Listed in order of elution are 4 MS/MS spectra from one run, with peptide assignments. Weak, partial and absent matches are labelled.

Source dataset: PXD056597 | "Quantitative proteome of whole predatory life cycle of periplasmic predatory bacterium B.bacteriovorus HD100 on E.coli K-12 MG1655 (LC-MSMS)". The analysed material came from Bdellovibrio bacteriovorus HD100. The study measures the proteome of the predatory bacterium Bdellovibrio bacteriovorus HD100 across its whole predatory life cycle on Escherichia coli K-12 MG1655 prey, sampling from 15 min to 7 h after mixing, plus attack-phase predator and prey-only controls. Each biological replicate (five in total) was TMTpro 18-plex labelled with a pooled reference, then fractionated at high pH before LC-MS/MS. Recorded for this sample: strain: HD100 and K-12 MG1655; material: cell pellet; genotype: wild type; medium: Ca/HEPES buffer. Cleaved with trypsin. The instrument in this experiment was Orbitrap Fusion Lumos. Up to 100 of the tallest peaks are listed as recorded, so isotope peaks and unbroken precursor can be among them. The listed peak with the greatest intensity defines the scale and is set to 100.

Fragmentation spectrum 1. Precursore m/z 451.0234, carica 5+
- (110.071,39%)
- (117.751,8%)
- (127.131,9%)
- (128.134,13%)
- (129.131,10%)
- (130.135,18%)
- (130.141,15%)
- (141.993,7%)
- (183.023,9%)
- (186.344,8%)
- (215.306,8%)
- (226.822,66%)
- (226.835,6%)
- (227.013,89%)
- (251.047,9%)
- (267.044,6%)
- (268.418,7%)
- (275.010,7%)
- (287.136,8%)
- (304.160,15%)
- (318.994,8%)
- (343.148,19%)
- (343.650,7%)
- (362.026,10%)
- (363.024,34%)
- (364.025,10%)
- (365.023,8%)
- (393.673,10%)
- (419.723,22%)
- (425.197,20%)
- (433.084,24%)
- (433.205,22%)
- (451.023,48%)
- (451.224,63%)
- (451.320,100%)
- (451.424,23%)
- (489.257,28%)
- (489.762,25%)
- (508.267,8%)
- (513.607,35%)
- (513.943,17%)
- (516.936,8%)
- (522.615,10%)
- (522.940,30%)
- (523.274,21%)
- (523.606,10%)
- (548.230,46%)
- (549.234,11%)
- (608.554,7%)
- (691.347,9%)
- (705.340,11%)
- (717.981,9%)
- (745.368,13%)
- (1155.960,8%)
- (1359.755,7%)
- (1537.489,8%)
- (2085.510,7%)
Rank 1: (+304.21)-TGTREETRTETHDEER
Confidence: 85%
Competing matches: none
Elemental formula: C83[13C]7H148N28[15N]2O37; Calculated mass: 2250.0797 Da; Explained intensity: 44%; Bond coverage: 6 of 15; Protein match: Uncharacterized protein (Bd1743, Q6MM95)
Peak annotations: 304.160 y2 +ER, 433.205 y3 +E, 548.230 y4 +D, 343.148 y5^2 +H, 393.673 y6^2 +T, 425.197 y10^3, 489.257 b10^3, 522.940 b11^3 +T, 287.136 y2-NH3, 451.023 prec^5, 110.071 immonium H, 127.131 reporter ion, 128.134 reporter ion, 129.131 reporter ion, 130.135 reporter ion, 130.141 reporter ion, 343.650 y5^2 iso1, 451.224 prec^5 iso1, 451.424 prec^5 iso2, 523.274 b11^3 iso1, 523.606 b11^3 iso2, 549.234 y4 iso1

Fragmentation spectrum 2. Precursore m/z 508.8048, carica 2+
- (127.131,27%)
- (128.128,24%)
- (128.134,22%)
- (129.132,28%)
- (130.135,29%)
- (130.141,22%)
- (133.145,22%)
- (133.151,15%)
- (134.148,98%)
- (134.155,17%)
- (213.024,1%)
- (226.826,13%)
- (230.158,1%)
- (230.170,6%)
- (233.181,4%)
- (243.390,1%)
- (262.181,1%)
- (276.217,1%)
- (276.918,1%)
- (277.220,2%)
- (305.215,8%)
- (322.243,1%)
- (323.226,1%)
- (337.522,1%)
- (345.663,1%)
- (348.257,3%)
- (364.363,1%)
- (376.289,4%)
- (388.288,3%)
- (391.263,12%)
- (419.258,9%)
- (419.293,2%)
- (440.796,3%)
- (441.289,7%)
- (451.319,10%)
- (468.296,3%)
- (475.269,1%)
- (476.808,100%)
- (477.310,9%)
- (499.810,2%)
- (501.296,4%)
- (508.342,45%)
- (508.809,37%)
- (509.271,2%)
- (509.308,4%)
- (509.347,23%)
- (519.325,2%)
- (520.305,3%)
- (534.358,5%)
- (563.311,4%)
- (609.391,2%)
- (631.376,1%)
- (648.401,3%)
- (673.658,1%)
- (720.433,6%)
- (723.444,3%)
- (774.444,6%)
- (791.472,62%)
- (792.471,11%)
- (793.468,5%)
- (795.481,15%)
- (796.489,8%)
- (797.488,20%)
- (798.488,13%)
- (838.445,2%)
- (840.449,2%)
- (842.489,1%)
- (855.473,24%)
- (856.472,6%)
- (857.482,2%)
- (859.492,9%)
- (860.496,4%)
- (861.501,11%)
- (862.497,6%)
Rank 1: no confident match

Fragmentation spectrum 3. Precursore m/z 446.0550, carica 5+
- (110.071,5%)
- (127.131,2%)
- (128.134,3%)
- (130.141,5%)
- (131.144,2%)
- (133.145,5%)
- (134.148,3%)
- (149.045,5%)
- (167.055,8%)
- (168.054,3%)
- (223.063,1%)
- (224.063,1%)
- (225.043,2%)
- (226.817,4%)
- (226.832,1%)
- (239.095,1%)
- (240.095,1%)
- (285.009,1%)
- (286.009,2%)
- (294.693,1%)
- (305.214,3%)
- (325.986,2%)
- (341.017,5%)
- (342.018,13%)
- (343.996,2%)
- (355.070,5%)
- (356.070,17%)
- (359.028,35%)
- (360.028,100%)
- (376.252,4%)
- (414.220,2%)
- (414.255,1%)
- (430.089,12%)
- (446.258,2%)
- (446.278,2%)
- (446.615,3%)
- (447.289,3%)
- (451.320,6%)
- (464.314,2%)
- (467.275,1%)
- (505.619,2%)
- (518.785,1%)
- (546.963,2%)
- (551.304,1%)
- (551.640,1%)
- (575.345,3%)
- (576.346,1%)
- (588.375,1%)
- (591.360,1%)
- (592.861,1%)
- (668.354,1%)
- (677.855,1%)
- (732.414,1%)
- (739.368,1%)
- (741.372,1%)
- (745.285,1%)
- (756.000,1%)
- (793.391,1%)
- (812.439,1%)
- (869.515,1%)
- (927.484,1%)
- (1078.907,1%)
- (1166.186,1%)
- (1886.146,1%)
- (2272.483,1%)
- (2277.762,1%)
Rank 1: (+304.21)-AAQHDYK(+304.21)TDHK(+304.21)
Confidence: 70%
Competing matches: none
Peak annotations: 451.320 y1 +K(+304.21), 588.375 y2 +H, 294.693 y2^2, 467.275 y6^3, 505.619 y7^3 +D, 551.304 y8^3 +H, 376.252 b1 +(+304.21)-A, 575.345 b3 +AQ, 414.220 b5^2 +HD, 546.963 b9^3, 110.071 immonium H, 305.214 cleaved tag, 127.131 reporter ion, 128.134 reporter ion, 130.141 reporter ion, 131.144 reporter ion, 133.145 reporter ion, 134.148 reporter ion, 551.640 y8^3 iso1, 576.346 b3 iso1

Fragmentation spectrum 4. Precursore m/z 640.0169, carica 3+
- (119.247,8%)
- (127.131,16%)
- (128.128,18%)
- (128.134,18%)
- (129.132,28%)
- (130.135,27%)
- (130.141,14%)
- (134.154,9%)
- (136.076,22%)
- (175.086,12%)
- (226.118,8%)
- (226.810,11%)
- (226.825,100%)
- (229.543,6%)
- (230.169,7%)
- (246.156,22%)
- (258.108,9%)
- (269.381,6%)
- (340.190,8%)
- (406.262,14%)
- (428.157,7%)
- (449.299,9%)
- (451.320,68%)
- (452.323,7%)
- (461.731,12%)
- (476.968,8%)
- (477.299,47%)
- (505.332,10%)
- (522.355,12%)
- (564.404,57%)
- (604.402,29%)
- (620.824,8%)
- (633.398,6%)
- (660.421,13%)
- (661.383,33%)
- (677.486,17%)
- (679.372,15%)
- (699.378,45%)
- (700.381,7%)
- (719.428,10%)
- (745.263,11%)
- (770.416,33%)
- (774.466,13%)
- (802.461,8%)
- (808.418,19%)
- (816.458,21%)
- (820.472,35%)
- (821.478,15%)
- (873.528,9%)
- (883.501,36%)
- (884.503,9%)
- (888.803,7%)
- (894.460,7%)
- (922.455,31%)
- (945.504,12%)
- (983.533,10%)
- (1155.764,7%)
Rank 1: unidentified